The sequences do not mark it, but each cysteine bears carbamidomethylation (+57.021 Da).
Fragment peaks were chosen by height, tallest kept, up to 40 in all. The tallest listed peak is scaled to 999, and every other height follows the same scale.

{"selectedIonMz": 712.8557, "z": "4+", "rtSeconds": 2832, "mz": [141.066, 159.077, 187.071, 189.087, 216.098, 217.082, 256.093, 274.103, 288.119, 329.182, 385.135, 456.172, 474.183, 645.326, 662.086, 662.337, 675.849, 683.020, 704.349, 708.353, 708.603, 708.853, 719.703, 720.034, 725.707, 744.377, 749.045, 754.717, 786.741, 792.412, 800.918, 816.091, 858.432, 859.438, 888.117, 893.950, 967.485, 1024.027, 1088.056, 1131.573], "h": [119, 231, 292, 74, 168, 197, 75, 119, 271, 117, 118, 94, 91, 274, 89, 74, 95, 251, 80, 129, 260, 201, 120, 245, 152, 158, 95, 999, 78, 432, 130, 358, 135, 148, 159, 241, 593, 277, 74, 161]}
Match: GESEALSQIFADLHQQNQLSFRSSR [almost certain, 99%]
Formula: C121H190N38O42; Matched intensity: 87%
Fragment matches: [(754.717, "y19 3+"), (967.485, "y16 2+"), (792.412, "y20 3+"), (816.091, "y21 3+"), (187.071, "b2"), (1024.027, "y17 2+"), (645.326, "y16 3+"), (288.119, "int SEA"), (708.603, "precursor-NH3 4+"), (683.020, "y17 3+"), (893.950, "y15 2+"), (159.077, "a2"), (708.853, "precursor-NH3 4+ 13C"), (217.082, "int ES"), (216.098, "int SQ"), (1131.573, "y19 2+"), (888.117, "y23 3+"), (744.377, "y12 2+"), (725.707, "y18 3+"), (858.432, "y14 2+"), (800.918, "y13 2+"), (708.353, "precursor-H2O 4+"), (274.103, "b3"), (385.135, "b4-H2O"), (329.182, "int LSQ"), (675.849, "y11 2+"), (456.172, "b5-H2O"), (474.183, "b5"), (256.093, "b3-H2O"), (189.087, "int ES-CO"), (1088.056, "y18 2+")]

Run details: Recorded for this sample: run type: standard. Fragmented by HCD. These are synthetic peptides, not a digest.